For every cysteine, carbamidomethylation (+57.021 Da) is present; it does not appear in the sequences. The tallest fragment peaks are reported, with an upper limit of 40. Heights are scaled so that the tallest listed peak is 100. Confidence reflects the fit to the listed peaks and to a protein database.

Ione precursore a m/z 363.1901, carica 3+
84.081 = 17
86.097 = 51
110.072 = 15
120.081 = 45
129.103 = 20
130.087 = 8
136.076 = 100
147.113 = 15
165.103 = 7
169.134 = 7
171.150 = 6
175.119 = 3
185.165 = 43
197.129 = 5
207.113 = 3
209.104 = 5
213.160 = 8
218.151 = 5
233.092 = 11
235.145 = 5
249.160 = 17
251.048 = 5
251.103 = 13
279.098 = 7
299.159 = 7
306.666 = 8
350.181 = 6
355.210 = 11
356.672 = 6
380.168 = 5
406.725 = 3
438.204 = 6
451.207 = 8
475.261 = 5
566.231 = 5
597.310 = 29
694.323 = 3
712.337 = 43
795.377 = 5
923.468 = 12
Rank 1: VLYDGGQHAK - 99%
Precursor error: +2.4 ppm | Cleavages seen: 6 of 9 | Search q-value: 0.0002 | Neutral mass: 1086.548 Da | Peptide ends: one end was not made by the enzyme | Residues the ladder does not order: V1-L2, G5-Q7
Fragment ions:
m/z 84.08: immonium K-NH3
m/z 86.10: immonium L/I
m/z 110.07: immonium H
m/z 129.10: y1-H2O
m/z 130.09: y1-NH3
m/z 136.08: immonium Y
m/z 147.11: y1
m/z 185.17: a2
m/z 209.10: HA internal
m/z 213.16: b2
m/z 218.15: y2
m/z 251.10: YD-CO internal
m/z 279.10: YD internal
m/z 299.16: y6++
m/z 355.21: y3
m/z 356.67: y7++
m/z 380.17: GGQH internal
m/z 438.20: y8++
m/z 597.31: y6
m/z 694.32: y7-H2O
m/z 712.34: y7

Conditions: The sample was obtained from Verticillium dahliae JR2. Experimental condition: strain: JR2; material: mycelium; medium: simulated xylem medium; time: 2 days; extract: GFP pull-down eluate. Proteins were cut into peptides with trypsin. The mass spectrometer was Q Exactive HF. Fragment m/z values are singly charged equivalents where a charge could be assigned, and as recorded otherwise.